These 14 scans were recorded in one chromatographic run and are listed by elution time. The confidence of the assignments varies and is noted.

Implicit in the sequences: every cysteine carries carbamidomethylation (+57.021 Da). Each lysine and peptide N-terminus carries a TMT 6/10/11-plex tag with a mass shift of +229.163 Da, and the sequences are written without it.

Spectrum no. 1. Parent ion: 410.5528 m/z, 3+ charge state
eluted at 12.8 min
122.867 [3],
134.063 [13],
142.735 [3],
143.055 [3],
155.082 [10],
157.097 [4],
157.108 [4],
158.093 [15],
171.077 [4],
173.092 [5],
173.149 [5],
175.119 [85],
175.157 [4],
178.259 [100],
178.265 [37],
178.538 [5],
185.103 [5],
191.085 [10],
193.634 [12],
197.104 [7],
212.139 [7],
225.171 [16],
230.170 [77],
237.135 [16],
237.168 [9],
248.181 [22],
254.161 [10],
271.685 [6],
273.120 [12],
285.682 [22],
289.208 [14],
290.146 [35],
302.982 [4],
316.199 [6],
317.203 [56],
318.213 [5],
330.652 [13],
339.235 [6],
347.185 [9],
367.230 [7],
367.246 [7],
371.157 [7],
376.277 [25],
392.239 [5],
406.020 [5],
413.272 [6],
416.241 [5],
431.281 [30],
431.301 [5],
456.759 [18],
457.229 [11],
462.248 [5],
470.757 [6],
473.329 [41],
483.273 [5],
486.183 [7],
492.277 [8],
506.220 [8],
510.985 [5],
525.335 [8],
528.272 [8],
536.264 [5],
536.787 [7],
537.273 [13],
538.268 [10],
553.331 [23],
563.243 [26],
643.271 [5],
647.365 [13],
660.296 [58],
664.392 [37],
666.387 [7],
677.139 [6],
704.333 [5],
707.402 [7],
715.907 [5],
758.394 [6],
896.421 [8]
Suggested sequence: SPRPGSEDR
Probability: 90%
Other contenders: none found
Stretches of unproven order: P2-R3, S6-E7
Peak annotations: 157.108 (y1-H2O); 158.093 (y1-NH3); 175.119 (y1); 230.170 (intact tag); 273.120 (y2-NH3); 285.682 (b3++); 289.208 (a1); 290.146 (y2); 317.203 (b1); 330.652 (y6++); 371.157 (internal PGSE); 457.229 (y8++); 462.248 (b7-NH3++); 470.757 (b7++); 486.183 (internal PGSED); 506.220 (y4); 528.272 (b8++); 553.331 (b3-NH3); 563.243 (y5); 643.271 (y6-NH3); 660.296 (y6); 707.402 (b5-NH3); 896.421 (y8-NH3)

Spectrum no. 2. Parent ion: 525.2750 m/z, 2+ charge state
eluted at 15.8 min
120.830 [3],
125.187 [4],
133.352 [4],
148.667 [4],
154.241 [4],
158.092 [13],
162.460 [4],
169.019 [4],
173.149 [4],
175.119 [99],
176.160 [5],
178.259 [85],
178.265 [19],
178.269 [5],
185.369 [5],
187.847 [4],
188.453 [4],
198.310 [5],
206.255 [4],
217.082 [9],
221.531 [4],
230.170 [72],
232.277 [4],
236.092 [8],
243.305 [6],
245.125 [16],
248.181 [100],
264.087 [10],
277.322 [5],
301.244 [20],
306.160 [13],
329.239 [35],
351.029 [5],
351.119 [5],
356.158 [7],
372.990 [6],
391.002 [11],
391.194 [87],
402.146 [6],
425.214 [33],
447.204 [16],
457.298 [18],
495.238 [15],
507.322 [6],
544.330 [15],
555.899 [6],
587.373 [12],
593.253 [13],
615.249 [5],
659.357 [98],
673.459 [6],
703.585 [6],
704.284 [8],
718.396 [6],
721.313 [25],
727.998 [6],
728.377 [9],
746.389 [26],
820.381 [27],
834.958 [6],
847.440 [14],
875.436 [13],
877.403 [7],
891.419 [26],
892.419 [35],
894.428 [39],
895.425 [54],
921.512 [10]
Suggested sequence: VQSDSER
Probability: 85%
Other contenders: none found
Stretches of unproven order: none
Peak annotations: 158.092 (y1-NH3); 175.119 (y1); 230.170 (intact tag); 301.244 (a1); 329.239 (b1); 391.194 (y3); 457.298 (b2); 544.330 (b3); 593.253 (y5); 659.357 (b4); 704.284 (y6-NH3); 718.396 (a5); 721.313 (y6); 728.377 (b5-H2O); 746.389 (b5); 847.440 (a6); 875.436 (b6)

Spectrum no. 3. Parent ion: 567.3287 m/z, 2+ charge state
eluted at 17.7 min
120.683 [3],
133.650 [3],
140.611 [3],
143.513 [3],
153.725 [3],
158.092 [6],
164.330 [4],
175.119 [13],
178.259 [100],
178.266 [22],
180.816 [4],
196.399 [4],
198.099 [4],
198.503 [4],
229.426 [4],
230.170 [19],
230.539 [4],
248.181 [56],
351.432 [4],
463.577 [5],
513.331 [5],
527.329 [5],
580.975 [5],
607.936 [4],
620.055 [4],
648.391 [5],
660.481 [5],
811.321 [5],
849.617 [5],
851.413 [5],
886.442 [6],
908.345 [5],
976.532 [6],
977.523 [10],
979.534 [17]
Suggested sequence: no reliable match

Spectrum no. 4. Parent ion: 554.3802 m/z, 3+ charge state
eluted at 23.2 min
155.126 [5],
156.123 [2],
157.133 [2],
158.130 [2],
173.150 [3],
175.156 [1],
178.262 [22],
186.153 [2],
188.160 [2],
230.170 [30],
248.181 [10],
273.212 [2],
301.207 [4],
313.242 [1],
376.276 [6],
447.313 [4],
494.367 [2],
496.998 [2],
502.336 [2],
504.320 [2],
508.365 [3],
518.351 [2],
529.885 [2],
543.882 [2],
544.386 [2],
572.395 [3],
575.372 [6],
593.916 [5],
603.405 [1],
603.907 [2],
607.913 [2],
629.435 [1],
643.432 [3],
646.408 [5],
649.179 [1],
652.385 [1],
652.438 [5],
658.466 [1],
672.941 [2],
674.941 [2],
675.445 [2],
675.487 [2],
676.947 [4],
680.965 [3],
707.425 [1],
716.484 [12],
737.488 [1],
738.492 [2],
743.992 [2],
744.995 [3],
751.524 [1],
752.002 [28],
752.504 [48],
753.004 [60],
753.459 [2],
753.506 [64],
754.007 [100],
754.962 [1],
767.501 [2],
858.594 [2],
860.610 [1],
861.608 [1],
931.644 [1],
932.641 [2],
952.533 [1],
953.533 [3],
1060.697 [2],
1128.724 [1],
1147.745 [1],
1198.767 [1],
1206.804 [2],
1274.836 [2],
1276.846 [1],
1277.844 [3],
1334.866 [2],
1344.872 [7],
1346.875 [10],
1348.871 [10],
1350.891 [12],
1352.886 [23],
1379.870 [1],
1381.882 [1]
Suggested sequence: AKKAGAAK
Probability: 90%
Other contenders: none found
Stretches of unproven order: none
Peak annotations: 230.170 (intact tag); 273.212 (a1); 301.207 (b1); 376.276 (y1); 447.313 (y2); 502.336 (y6++); 508.365 (b3++); 518.351 (y3); 543.882 (b4++); 544.386 (b4++ iso1); 572.395 (b5++); 575.372 (y4); 607.913 (b6++); 643.432 (b7++); 646.408 (y5); 658.466 (b2); 680.965 (y7++)

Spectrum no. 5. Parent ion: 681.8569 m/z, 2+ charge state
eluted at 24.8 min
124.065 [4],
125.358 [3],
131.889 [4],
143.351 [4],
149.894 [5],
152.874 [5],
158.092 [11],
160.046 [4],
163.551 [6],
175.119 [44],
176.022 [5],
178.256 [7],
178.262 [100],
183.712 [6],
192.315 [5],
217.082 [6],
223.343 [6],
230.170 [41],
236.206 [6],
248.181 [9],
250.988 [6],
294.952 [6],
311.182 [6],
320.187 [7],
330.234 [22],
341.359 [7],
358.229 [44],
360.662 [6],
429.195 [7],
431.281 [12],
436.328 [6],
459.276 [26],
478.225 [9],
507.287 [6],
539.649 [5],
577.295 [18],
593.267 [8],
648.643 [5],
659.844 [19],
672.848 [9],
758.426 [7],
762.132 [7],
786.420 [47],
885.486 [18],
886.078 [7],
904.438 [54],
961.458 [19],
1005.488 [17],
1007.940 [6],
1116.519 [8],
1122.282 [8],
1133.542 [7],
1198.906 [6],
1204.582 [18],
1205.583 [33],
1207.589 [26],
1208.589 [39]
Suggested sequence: QTPTEVSSER
Probability: 75%
Other contenders: none found
Peak annotations: 158.092 (y1-NH3); 175.119 (y1); 230.170 (intact tag); 330.234 (a1); 358.229 (b1); 429.195 (internal TPTE); 431.281 (a2); 459.276 (b2); 478.225 (y4); 577.295 (y5); 672.848 (parent-H2O++); 758.426 (a5); 786.420 (b5); 885.486 (b6); 904.438 (y8); 1005.488 (y9)

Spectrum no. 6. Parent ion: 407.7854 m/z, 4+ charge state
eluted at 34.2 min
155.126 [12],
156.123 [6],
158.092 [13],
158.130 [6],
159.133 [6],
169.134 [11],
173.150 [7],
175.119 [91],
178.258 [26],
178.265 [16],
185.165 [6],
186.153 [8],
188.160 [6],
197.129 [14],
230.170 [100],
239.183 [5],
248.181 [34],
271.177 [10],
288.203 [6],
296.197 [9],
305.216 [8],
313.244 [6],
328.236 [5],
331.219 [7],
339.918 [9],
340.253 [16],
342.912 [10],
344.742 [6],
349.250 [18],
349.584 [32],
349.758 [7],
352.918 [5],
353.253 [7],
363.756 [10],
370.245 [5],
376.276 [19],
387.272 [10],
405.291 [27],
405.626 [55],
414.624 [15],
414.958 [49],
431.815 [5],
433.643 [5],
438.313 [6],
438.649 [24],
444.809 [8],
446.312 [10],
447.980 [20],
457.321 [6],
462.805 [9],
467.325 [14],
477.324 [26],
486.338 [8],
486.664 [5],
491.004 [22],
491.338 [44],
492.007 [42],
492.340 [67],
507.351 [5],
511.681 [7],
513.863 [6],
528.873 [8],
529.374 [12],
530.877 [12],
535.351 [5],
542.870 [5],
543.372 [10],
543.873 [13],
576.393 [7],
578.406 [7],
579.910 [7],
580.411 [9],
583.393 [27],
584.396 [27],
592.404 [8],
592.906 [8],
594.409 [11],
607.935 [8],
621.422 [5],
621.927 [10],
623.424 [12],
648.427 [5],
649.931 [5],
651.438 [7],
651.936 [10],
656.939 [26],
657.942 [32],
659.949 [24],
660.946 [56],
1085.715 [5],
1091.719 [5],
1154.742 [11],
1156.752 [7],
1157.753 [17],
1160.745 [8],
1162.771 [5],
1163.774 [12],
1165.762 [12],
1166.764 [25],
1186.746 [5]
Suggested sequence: TKKPVVIR
Probability: 90%
Other contenders: none found
Stretches of unproven order: none
Peak annotations: 158.092 (y1-NH3); 175.119 (y1); 230.170 (intact tag); 271.177 (y2-NH3); 288.203 (y2); 331.219 (b1); 344.742 (b2++); 349.250 (b3+++); 370.245 (y3-NH3); 387.272 (y3); 414.624 (b5+++); 486.338 (y4); 583.393 (y5)

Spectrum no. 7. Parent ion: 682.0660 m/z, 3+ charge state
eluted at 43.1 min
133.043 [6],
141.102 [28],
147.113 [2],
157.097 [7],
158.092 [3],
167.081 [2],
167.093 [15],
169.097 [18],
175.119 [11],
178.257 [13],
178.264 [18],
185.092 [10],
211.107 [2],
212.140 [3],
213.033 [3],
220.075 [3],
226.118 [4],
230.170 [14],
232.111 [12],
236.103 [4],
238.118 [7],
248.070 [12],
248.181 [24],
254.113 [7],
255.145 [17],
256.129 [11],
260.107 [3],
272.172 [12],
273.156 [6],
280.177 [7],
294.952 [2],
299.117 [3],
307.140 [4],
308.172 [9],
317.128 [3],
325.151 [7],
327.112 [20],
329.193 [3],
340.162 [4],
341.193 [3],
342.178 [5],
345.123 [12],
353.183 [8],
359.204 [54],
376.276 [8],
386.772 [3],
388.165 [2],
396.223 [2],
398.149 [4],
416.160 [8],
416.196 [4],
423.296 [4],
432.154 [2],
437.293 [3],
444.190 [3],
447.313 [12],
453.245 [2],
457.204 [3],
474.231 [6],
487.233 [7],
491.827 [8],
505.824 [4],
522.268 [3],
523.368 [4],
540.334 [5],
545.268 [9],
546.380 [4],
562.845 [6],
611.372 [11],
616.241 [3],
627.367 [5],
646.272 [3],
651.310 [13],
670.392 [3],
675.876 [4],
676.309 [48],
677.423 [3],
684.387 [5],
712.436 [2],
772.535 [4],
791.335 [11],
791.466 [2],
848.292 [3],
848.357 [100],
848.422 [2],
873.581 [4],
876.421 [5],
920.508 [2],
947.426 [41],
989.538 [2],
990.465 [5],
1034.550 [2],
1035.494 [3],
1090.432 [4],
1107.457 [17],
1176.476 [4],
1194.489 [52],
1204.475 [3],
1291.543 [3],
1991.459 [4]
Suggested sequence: unknown

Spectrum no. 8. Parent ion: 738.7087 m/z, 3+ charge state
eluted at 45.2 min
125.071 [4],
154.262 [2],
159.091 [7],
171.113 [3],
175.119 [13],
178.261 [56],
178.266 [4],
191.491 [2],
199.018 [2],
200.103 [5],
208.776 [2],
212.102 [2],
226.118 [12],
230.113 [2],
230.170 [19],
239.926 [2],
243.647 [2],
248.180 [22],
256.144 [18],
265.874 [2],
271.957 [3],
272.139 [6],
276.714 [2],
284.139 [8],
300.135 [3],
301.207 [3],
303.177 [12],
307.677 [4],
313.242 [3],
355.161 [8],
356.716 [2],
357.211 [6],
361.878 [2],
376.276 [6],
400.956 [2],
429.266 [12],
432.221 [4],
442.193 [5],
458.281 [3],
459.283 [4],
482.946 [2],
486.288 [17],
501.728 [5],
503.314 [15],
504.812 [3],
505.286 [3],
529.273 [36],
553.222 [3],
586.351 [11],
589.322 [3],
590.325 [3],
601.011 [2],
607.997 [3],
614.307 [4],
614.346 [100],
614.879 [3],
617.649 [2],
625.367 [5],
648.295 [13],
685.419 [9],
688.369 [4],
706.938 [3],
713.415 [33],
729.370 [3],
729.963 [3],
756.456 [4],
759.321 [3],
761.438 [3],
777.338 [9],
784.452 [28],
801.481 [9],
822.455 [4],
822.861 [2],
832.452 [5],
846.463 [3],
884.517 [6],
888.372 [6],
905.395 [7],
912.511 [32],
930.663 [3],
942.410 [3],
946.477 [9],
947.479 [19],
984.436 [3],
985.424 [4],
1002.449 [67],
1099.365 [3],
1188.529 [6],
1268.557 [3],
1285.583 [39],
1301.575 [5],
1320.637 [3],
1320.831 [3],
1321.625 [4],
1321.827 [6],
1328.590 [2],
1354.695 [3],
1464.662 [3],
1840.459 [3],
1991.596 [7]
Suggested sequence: no confident match

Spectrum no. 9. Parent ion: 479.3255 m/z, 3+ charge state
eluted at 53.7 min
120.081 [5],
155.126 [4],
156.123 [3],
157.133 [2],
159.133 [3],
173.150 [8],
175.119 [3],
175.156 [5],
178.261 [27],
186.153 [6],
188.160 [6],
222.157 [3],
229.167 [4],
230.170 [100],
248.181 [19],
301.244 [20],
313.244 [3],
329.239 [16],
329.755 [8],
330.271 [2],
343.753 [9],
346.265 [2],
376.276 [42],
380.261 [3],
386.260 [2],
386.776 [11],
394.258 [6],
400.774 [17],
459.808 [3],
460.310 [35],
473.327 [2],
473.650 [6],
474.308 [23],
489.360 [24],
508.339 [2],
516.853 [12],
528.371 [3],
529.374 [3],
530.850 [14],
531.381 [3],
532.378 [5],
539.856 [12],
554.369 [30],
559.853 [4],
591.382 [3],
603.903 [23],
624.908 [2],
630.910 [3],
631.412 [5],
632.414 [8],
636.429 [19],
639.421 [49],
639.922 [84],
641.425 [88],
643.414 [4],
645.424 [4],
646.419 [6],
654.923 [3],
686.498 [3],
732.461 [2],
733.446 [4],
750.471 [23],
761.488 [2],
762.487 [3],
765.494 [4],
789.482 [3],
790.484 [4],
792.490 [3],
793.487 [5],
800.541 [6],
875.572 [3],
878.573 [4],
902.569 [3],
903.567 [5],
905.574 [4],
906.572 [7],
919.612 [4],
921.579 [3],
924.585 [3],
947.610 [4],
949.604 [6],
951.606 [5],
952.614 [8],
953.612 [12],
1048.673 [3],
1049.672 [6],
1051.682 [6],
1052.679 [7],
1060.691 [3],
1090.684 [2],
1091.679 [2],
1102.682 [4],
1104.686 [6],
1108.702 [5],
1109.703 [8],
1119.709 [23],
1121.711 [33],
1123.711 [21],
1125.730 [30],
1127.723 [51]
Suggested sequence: unknown

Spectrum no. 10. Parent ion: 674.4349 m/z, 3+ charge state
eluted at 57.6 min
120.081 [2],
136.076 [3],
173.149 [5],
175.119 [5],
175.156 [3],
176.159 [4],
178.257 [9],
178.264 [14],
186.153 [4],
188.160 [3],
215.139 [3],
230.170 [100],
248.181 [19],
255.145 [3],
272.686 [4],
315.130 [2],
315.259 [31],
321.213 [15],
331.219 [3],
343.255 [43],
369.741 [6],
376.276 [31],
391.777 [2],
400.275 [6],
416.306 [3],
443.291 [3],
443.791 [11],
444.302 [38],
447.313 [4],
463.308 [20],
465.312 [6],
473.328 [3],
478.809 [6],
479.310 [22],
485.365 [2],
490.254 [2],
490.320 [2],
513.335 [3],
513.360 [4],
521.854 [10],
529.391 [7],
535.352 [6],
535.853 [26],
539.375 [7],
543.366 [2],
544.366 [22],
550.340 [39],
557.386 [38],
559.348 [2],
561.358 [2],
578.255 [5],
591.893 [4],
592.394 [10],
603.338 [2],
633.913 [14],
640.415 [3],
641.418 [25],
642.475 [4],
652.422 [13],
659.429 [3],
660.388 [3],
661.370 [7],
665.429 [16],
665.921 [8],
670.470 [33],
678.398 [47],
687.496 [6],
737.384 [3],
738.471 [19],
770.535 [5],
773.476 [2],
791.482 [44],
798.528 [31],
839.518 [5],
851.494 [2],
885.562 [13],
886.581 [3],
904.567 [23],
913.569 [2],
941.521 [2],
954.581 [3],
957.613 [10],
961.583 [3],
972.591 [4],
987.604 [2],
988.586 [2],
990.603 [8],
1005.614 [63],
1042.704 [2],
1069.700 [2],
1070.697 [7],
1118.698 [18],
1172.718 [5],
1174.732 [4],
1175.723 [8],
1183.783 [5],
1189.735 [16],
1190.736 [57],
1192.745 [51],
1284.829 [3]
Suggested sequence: no peptide assigned

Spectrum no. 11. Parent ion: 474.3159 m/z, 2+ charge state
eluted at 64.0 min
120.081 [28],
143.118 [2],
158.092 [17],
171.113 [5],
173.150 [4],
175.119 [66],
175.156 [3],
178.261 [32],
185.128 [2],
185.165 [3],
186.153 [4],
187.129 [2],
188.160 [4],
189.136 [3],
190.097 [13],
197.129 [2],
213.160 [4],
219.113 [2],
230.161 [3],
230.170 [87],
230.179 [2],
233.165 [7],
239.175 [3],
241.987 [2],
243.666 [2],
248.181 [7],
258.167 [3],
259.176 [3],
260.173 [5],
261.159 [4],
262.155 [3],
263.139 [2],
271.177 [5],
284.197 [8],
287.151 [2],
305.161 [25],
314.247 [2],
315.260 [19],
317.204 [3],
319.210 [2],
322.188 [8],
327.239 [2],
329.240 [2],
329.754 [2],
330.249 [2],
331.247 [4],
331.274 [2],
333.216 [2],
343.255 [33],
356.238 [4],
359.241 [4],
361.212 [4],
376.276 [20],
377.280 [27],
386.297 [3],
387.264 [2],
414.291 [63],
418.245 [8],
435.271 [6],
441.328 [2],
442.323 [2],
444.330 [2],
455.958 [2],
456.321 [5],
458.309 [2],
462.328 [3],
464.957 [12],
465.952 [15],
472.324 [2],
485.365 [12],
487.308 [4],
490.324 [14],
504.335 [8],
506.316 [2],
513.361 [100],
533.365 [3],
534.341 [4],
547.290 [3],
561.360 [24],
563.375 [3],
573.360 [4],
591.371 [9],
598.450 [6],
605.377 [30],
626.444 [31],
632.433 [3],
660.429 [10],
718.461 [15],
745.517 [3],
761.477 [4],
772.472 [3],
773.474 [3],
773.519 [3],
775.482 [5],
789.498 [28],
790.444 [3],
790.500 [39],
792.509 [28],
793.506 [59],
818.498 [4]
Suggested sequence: unidentified

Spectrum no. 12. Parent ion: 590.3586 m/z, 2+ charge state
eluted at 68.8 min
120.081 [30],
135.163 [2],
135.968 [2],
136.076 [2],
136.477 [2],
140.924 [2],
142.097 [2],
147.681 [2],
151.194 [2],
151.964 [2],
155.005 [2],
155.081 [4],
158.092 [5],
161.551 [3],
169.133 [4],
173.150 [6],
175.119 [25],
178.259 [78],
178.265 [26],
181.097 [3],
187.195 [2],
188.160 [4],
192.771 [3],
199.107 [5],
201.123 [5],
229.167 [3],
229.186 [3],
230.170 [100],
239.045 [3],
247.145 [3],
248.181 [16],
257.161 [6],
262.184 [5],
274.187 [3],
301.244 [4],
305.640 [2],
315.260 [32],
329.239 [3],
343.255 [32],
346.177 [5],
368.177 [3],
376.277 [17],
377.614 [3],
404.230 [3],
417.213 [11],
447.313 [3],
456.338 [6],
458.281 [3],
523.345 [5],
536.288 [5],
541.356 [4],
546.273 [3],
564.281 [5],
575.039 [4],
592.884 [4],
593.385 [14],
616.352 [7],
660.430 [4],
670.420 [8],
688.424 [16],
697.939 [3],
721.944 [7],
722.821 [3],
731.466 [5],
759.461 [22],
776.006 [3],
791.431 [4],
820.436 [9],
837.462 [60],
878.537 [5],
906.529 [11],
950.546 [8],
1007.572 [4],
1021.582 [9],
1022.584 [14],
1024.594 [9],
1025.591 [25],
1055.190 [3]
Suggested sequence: LPTFAFVR
Probability: 90%
Other contenders: none found
Stretches of unproven order: P2-T3
Peak annotations: 120.081 (imm F); 158.092 (y1-NH3); 175.119 (y1); 230.170 (intact tag); 257.161 (y2-NH3); 274.187 (y2); 315.260 (a1); 343.255 (b1); 346.177 (internal PTF); 404.230 (y3-NH3); 417.213 (internal PTFA); 523.345 (b3-H2O); 541.356 (b3); 564.281 (internal PTFAF); 660.430 (a4); 688.424 (b4); 731.466 (a5); 759.461 (b5); 820.436 (y7-NH3); 837.462 (y7); 878.537 (a6); 906.529 (b6)

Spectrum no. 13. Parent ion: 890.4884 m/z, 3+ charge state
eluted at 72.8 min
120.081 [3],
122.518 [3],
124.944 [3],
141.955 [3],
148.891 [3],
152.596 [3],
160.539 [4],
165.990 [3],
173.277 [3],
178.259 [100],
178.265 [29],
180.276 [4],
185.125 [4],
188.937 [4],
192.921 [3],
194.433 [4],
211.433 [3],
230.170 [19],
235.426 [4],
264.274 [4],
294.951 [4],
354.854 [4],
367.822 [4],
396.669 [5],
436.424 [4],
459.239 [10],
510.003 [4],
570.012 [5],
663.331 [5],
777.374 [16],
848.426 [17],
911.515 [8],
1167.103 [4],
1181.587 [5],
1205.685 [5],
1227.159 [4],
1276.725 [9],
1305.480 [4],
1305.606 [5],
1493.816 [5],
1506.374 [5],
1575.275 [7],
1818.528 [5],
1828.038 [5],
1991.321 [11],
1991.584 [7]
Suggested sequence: NDFGNLFGSVIAKPFSSGTPR
Probability: 90%
Other contenders: none found
Stretches of unproven order: N1-D2, F3-G4, L6-S9, V10-I11, P14-R21
Peak annotations: 120.081 (imm F); 230.170 (intact tag); 459.239 (b2); 663.331 (b4); 777.374 (b5); 848.426 (y8); 911.515 (b13++); 1181.587 (b9); 1205.685 (y9); 1276.725 (y10)

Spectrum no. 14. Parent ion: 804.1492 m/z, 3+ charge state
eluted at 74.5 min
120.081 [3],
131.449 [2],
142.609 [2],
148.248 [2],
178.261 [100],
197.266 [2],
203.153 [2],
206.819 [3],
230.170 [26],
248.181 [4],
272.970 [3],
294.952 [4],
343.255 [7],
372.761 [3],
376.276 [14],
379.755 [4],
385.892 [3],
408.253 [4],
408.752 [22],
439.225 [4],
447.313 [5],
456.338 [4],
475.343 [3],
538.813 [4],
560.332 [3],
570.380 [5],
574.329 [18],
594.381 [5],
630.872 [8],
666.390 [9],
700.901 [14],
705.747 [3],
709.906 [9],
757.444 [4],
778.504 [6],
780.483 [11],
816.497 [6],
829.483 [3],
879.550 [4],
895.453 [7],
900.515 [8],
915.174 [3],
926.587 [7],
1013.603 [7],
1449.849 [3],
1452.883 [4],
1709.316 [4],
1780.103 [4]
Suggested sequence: KNDPYALASLVSFAVK
Probability: 99%
Other contenders: none found
Stretches of unproven order: K1-D3, P4-Y5, S12-A14
Peak annotations: 120.081 (imm F); 230.170 (intact tag); 376.276 (y1); 408.752 (b3++); 475.343 (y2); 538.813 (b5++); 574.329 (b6++); 630.872 (b7++); 666.390 (b8++); 700.901 (b9-H2O++); 709.906 (b9++); 757.444 (b10-H2O++); 780.483 (y5); 816.497 (b3); 879.550 (y6)
Likely also present: LINMQAIFAK (2+), giving 447.313 (y2); 456.338 (b2); 570.380 (b3); 594.381 (y3); 778.504 (y5); 829.483 (b5); 900.515 (b6); 1013.603 (b7)

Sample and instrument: Taxon: Cricetulus griseus. Recorded for this sample: tmt channels: CHO-K1-IgG cells, CHL-YN-IgG cells, lung tissue (triplicates); fraction: 23. Protease: trypsin. Fragment spectra were generated by HCD and measured on Orbitrap Fusion Lumos.